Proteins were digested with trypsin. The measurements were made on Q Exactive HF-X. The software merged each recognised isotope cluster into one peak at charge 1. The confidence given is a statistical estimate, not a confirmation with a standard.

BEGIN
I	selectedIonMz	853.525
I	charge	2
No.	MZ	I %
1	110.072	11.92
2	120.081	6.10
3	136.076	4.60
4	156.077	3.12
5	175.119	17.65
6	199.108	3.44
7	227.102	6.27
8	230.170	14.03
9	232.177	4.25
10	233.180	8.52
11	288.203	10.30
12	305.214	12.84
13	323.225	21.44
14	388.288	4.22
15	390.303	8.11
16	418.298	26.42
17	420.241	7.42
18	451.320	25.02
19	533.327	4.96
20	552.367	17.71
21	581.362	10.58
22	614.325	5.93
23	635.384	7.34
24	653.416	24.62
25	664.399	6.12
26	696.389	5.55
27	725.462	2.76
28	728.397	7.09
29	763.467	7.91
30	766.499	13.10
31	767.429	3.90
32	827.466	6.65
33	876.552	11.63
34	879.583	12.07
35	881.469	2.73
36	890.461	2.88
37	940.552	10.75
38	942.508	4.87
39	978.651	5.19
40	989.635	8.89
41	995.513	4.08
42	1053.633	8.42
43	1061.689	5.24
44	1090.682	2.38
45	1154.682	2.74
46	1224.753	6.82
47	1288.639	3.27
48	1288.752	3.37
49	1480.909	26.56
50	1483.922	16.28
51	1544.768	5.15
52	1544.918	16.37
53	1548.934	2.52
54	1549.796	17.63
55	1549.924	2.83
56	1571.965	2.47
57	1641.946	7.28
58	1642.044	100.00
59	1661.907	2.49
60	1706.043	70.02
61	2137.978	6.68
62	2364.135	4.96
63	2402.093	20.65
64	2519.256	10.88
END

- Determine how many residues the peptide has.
  9 amino acid residues.

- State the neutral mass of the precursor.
  Evaluating 2 × (m/z − 1.00728) gives 1705.035 Da.

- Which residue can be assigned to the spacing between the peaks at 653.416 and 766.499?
  The residue mass of leucine or isoleucine (L/I) is 113.084, which matches the gap of 113.083.

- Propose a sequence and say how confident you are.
  (tmtpro)-LYM(ox)VLITTK(tmtpro) (confident)

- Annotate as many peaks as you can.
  {"136.076": "immonium Y", "305.214": "cleaved tag", "390.303": "a1", "418.298": "b1", "451.320": "y1", "552.367": "y2", "581.362": "b2", "653.416": "y3", "664.399": "b3-CH4SO", "728.397": "b3", "763.467": "b4-CH4SO", "766.499": "y4", "827.466": "b4", "876.552": "b5-CH4SO", "879.583": "y5", "940.552": "b5", "978.651": "y6", "989.635": "b6-CH4SO", "1053.633": "b6", "1061.689": "y7-CH4SO", "1090.682": "b7-CH4SO", "1154.682": "b7", "1224.753": "y8-CH4SO", "1288.752": "y8", "1706.043": "p"}

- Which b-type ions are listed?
  b1, b2, b3, b4, b5, b6 and b7.

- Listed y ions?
  y1, y2, y3, y4, y5, y6 and y8.

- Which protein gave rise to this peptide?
  Coatomer subunit delta (ARCN1, A0A9F2KUM3), residues 41 to 49.